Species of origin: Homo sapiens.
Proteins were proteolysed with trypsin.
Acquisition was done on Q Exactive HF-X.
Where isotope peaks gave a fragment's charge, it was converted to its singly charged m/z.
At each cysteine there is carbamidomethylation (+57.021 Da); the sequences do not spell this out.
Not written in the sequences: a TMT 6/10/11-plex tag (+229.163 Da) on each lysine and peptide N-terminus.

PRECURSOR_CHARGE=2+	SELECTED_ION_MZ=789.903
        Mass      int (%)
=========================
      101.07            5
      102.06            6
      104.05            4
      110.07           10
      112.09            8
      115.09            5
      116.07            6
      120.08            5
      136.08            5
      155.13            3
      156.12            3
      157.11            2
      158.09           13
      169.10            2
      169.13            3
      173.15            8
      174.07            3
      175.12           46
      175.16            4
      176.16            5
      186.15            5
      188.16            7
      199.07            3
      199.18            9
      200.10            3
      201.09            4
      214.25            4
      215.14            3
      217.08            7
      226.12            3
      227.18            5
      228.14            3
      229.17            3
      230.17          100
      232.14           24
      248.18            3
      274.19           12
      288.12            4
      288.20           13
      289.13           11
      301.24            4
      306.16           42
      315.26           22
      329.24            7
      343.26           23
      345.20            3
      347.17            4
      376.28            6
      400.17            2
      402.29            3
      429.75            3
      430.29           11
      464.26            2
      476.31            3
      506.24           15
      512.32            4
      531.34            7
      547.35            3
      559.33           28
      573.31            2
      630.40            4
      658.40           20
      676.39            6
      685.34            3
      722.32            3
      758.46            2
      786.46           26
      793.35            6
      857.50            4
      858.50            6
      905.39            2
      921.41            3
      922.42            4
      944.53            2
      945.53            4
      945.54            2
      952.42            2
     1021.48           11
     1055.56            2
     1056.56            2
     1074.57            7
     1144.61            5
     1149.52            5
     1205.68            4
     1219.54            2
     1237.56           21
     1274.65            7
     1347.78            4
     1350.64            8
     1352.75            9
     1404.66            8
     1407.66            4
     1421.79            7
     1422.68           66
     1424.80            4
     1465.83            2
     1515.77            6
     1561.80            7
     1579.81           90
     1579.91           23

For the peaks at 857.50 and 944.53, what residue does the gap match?
The residue matching the gap of 87.03 is serine (S), residue mass 87.03.

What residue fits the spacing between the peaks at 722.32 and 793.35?
Taking the difference yields 71.03, in agreement with alanine (A), residue mass 71.04.

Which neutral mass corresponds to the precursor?
It comes to 1577.791 Da, via (m/z − 1.00728) × 2.

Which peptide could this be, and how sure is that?
LSEVQASEAEMR
Reliability: firm

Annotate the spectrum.
175.12 -> y1, 306.16 -> y2, 506.24 -> y4, 722.32 -> y6, 793.35 -> y7, 921.41 -> y8, 1149.52 -> y10, 343.26 -> b1, 430.29 -> b2, 559.33 -> b3, 658.40 -> b4, 786.46 -> b5, 857.50 -> b6, 944.53 -> b7, 1144.61 -> b9, 157.11 -> y1-H2O, 158.09 -> y1-NH3, 289.13 -> y2-NH3, 1055.56 -> b8-H2O, 315.26 -> a1, 402.29 -> a2, 531.34 -> a3, 630.40 -> a4, 758.46 -> a5, 288.12 -> int. ASE, 101.07 -> imm(Q), 102.06 -> imm(E), 104.05 -> imm(M), 112.09 -> imm(R-NH3), 230.17 -> cleaved tag, 945.54 -> b7 isotope, 1056.56 -> b8-H2O isotope

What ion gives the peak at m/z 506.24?
You are looking at y4 at m/z 506.24, which corresponds to the last 4 residues (AEMR), charge 1+.

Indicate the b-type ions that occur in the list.
b1, b2, b3, b4, b5, b6, b7 and b9.

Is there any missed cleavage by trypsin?
Count: 0.

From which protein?
Probable ATP-dependent RNA helicase DHX37 (DHX37, Q8IY37), residues 100 to 111.